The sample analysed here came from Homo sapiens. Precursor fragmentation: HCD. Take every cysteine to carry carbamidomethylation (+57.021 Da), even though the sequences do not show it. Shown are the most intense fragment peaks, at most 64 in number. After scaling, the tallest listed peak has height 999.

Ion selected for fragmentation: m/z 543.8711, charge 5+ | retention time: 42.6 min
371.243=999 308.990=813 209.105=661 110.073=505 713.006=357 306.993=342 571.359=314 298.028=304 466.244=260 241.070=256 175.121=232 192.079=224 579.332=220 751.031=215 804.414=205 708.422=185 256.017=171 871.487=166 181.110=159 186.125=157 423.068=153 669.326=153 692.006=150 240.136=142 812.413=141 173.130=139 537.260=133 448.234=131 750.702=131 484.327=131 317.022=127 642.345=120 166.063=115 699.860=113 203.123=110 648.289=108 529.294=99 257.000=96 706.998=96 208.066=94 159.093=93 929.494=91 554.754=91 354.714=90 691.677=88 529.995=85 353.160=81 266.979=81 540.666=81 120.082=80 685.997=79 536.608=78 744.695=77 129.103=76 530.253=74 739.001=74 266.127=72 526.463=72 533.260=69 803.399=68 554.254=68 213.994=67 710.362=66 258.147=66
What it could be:
  AHGSLLMM[+15.9949]NHPTNTHWYHSLPVR [80%]
  AHGSLLM[+15.9949]MNHPTNTHWYHSLPVR [15%]
Same sequence; the site is what is uncertain.
Identified fragments, assuming the first: 110.07: immonium H, 159.09: immonium W, 175.12: y1, 181.11: a2, 186.13: y3 2+, 209.11: b2, 240.14: int(GSL-H2O), 258.15: int(GSL), 266.13: b3, 353.16: b4, 354.71: y6 2+, 371.24: y3, 448.23: b5-H2O, 466.24: b5, 484.33: y4, 536.61: y13 3+, 554.75: b10 2+, 571.36: y5, 579.33: b6, 669.33: y16 3+, 708.42: y6, 713.01: y17 3+, 750.70: y18 3+, 751.03: y18 3+ M+1, 804.41: y13 2+, 871.49: y7